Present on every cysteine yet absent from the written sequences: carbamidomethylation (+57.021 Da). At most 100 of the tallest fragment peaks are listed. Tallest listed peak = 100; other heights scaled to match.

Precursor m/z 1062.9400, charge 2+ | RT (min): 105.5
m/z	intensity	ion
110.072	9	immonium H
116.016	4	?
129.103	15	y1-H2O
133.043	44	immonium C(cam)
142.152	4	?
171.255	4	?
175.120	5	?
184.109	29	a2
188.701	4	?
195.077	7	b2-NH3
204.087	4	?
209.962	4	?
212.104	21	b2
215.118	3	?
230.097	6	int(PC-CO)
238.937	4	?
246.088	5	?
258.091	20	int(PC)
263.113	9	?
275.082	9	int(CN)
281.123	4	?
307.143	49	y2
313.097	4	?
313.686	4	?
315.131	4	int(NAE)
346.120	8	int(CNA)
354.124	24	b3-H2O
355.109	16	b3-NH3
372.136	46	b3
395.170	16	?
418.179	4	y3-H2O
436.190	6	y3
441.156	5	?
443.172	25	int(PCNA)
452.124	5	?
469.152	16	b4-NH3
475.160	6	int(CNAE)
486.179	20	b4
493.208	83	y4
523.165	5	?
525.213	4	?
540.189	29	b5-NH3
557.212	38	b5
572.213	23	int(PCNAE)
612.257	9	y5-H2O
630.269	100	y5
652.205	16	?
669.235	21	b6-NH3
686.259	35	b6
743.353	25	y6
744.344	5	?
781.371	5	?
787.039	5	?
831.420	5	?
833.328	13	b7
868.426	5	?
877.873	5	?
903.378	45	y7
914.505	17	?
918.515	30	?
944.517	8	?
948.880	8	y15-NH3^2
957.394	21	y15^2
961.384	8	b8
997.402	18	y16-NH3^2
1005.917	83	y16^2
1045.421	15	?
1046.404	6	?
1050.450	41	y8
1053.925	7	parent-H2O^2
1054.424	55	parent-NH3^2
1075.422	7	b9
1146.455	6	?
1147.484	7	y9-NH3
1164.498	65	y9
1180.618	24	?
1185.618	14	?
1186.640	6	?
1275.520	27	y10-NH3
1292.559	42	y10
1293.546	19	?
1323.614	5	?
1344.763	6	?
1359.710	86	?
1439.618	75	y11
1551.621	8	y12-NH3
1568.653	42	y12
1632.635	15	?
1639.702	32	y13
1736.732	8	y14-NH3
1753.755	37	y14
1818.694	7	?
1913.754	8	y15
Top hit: NPCNAEFQNFCIHGECK
Assignment confidence: very strong, 99%
Formula: C88H129N27O29S3 | Monoisotopic mass: 2123.8612 Da | Precursor mass error: +2.0 ppm | Matched intensity: 78% | Protein: Amphiregulin (AREG, P15514) | Position in protein: 144-160 | Organism: Homo sapiens

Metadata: The material is from Homo sapiens. Experimental condition: strain: HMEC; material: cell line. The protein sample was treated with trypsin for digestion. Dissociation method: HCD.